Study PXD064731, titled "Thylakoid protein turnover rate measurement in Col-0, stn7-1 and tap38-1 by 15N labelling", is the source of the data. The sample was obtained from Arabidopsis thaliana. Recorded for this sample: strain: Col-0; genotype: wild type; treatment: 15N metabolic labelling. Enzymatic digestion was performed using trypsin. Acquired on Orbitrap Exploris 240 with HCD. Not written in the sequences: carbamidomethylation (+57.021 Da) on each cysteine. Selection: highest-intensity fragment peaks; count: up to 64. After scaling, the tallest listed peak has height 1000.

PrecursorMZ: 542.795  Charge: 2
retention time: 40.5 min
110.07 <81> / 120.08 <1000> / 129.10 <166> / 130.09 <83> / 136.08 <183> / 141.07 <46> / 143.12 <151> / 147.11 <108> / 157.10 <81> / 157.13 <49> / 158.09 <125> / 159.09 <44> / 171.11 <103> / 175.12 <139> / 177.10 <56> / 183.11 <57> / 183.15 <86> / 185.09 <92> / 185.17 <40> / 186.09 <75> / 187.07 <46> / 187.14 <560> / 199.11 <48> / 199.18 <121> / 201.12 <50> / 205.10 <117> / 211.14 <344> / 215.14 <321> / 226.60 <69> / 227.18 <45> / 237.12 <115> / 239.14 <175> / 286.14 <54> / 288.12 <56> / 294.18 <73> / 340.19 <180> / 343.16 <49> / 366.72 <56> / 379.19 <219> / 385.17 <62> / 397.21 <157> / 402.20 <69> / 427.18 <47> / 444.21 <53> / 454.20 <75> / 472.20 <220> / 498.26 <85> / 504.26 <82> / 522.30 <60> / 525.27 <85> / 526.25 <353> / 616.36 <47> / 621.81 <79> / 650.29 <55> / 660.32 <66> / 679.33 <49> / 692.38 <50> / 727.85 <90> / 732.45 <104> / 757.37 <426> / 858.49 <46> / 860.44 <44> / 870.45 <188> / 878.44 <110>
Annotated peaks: [(175.12, "y_1"), (660.32, "y_5"), (757.37, "y_6"), (379.19, "y_6++"), (870.45, "y_7"), (215.14, "b_2"), (158.09, "y_1-NH3"), (187.14, "a_2")]
Assignment: TILPCN[+0.9840]LPR, probability 95%
PTMs: deamidation on N6 | Molecular formula: C47H81N13O14S | Calculated mass: 1083.5747 Da | Share of listed intensity explained: 25% | Bonds covered: 4 of 8 | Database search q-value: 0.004